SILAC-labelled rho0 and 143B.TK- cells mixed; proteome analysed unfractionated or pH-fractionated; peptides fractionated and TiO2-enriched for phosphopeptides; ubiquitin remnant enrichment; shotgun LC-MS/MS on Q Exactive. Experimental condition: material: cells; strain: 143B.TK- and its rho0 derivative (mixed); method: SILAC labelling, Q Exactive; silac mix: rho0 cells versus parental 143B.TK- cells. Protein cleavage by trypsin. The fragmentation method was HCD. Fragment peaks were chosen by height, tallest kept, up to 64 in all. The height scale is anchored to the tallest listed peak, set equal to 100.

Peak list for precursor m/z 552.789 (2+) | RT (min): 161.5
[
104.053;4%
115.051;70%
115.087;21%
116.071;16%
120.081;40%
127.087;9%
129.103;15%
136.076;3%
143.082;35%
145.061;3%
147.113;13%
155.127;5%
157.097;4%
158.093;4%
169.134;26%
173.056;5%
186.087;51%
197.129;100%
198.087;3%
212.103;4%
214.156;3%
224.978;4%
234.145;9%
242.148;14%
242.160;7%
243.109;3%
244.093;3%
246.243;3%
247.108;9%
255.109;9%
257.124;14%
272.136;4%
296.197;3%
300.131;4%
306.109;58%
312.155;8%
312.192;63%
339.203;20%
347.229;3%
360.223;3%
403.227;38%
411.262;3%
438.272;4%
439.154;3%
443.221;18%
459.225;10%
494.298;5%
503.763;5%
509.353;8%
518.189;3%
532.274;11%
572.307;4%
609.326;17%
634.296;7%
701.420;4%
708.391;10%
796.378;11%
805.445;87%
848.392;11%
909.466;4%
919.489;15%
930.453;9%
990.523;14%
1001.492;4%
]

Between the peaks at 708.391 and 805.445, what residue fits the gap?
The difference is 97.054, which corresponds to proline (P), residue mass 97.053.

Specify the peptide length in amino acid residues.
Its length is 10 residues.

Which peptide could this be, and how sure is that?
(+43.01)-AANPVDFLSK
Estimated confidence: near certain, 99%
Also possible: -

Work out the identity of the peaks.
b1+ 115.051; F immonium 120.081; y1-H2O+ 129.103; y1+ 147.113; a2+ 158.093; b2+ 186.087; y2+ 234.145; a3+ 272.136; b3+ 300.131; internal-PVD 312.155; y3+ 347.229; y7++ 403.227; internal-PVDF 459.225; y4+ 494.298; internal-PVDFL 572.307; y5+ 609.326; y6+ 708.391; y7+ 805.445; y8+ 919.489; y9+ 990.523

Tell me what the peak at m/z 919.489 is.
m/z 919.489 is assigned as y8+, that is, the last 8 residues (NPVDFLSK), charge 1+.

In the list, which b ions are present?
b1, b2 and b3.

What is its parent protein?
pre-rRNA 2'-O-ribose RNA methyltransferase FTSJ3 (FTSJ3, Q8IY81), residues 260 to 269.

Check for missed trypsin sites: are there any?
The peptide contains none.